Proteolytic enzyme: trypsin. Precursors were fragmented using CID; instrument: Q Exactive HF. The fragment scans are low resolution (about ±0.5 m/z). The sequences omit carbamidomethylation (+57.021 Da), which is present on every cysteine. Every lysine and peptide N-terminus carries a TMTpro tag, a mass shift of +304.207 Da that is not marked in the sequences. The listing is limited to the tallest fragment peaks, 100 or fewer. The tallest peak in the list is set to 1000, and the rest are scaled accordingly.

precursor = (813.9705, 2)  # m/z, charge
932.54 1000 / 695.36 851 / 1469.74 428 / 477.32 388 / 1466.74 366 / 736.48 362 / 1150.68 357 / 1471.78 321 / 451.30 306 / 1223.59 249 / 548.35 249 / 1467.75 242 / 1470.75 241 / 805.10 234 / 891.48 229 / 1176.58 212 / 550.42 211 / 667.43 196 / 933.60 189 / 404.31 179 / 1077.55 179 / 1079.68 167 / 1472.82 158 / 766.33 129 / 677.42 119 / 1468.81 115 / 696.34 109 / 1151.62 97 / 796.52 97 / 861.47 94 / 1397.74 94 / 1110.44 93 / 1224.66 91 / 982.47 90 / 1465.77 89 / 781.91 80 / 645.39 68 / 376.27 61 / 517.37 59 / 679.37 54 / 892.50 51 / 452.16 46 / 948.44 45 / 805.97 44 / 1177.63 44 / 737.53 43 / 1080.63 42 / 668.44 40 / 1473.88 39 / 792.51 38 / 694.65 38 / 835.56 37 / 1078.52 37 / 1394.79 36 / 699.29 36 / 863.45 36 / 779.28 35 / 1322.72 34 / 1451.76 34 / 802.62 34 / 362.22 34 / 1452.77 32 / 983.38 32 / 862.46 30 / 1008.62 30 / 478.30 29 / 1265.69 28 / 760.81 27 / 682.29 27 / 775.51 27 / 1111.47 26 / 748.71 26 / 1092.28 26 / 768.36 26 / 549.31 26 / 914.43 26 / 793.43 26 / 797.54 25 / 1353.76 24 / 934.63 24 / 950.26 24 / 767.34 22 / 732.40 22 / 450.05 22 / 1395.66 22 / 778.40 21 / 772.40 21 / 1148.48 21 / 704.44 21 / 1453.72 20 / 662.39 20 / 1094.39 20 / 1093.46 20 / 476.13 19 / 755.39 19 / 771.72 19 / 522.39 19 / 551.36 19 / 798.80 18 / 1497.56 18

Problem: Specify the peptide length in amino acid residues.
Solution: Number of residues: 10.

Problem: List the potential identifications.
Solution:
1. GDAFPVGEVK (99%)

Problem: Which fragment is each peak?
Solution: 932.54 y6 | 695.36 b4 | 477.32 b2 | 736.48 y4 | 1150.68 y8 | 451.30 y1 | 548.35 b3 | 805.10 prec-H2O^2 | 891.48 b6 | 1176.58 b9 | 550.42 y2 | 667.43 a4 | 933.60 y6 M+1 | 1077.55 b8 | 1079.68 y7 | 677.42 b4-H2O | 696.34 b4 M+1 | 1151.62 y8 M+1 | 679.37 y3 | 892.50 b6 M+1 | 452.16 y1 M+1 | 948.44 b7 | 1177.63 b9 M+1 | 737.53 y4 M+1 | 1080.63 y7 M+1 | 792.51 b5 | 835.56 y5 | 1078.52 b8 M+1 | 863.45 a6 | 362.22 b1 | 478.30 b2 M+1 | 1265.69 y9 | 549.31 b3 M+1 | 662.39 y3-NH3 | 551.36 y2 M+1

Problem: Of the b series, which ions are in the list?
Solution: b1, b2, b3, b4, b5, b6, b7, b8 and b9.